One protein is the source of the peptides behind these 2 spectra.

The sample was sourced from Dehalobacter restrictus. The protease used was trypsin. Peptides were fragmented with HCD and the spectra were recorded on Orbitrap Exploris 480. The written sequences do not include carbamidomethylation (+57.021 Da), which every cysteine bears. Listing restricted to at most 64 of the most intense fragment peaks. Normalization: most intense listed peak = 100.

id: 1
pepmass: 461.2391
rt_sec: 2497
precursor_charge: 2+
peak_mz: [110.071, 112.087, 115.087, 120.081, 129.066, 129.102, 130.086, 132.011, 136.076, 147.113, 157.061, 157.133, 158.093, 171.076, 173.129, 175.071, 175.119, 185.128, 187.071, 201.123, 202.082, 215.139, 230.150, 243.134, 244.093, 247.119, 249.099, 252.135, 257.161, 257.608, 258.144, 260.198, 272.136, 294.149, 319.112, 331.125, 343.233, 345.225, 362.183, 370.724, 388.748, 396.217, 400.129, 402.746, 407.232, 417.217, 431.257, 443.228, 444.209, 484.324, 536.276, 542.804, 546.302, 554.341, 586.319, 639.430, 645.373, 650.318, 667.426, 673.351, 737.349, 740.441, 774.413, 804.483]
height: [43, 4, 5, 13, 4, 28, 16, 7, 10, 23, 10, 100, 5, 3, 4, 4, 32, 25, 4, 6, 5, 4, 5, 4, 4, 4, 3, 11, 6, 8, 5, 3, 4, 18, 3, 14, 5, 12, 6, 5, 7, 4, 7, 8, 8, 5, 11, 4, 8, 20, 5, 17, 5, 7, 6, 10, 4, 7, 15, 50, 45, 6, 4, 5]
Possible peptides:
#1 ALSNELM(+15.99)K (prob. 0.99)
Matched peaks:
- 157.133: a2
- 673.351: y6-CH4SO
- 737.349: y6
- 129.102: y1-H2O
- 185.128: b2
- 147.113: y1
- 294.149: y2
- 130.086: y1-NH3
- 331.125: internal-SNE
- 407.232: y3
- 444.209: internal-LSNE
- 650.318: y5
- 586.319: y5-CH4SO
- 230.150: y2-CH4SO
- 343.233: y3-CH4SO
- 536.276: y4

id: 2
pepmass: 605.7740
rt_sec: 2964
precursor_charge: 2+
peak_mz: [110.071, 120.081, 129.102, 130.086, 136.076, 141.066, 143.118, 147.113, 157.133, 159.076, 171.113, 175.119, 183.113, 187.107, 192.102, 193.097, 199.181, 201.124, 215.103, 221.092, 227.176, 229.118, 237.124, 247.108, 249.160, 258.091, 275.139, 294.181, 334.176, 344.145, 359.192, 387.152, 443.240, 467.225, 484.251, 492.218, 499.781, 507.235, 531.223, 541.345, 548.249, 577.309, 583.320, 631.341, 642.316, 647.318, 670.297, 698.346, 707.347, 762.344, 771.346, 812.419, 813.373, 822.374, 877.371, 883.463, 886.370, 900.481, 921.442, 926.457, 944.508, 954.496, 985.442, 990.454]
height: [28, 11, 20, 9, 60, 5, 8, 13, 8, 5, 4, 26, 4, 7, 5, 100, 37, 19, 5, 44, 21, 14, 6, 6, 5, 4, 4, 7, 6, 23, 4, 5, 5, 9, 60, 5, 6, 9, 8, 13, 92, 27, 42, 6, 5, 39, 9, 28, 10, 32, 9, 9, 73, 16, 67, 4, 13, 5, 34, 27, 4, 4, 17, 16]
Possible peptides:
#1 GYIDDVPM(+15.99)ER (prob. 0.99)
Matched peaks:
- 193.097: a2
- 548.249: y4
- 813.373: y7-CH4SO
- 877.371: y7
- 136.076: immonium Y
- 484.251: y4-CH4SO
- 221.092: b2
- 583.320: y5-CH4SO
- 647.318: y5
- 762.344: y6
- 698.346: y6-CH4SO
- 926.457: y8-CH4SO
- 175.119: y1
- 344.145: internal-IDD
- 990.454: y8
- 531.223: y4-NH3
- 334.176: b3

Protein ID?
ATP synthase subunit alpha (atpA, A0A857DK31).

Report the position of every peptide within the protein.
GYIDDVPMER (443-452), ALSNELMK (478-485).

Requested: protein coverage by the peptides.
The covered part amounts to 18 of 500 residues (4%).